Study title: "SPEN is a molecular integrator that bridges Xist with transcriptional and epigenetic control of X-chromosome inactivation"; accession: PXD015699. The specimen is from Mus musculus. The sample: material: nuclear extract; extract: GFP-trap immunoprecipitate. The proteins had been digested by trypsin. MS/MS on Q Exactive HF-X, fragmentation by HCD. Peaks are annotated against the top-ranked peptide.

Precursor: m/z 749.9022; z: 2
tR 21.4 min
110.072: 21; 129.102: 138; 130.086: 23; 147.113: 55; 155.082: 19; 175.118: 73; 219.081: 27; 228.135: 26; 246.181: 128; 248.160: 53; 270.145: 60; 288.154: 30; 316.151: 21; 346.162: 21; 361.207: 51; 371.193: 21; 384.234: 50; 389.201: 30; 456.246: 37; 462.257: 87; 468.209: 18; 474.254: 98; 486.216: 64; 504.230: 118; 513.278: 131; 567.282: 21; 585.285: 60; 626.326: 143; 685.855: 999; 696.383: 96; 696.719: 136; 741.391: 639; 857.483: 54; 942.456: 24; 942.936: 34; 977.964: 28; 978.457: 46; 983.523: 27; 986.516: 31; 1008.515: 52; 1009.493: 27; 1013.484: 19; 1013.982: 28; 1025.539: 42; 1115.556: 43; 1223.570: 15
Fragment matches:
- 147.113: y1
- 248.160: y2
- 474.254: y4
- 857.483: y7
- 986.516: y8
- 1115.556: y9
- 228.135: b2
- 384.234: b3
- 513.278: b4
- 1025.539: b8
- 626.326: b10^2
- 129.102: y1-H2O
- 130.086: y1-NH3
- 456.246: y4-H2O
- 1008.515: b8-NH3
- 741.391: p-NH3^2
- 486.216: int EENL
Leading candidate: INREENLRPETK
Confidence in the match: 99%
PTMs: none
Molecular formula: C62H107N21O22
Matched intensity: 42%
Cleavages seen: 7 of 11
Source protein: BRCA1-associated RING domain protein 1 (Bard1, O70445)
Protein's organism: Mus musculus
Precursor neutral mass: 1497.790 Da
Order taken from the database: I1-N2, N6-R8, P9-E10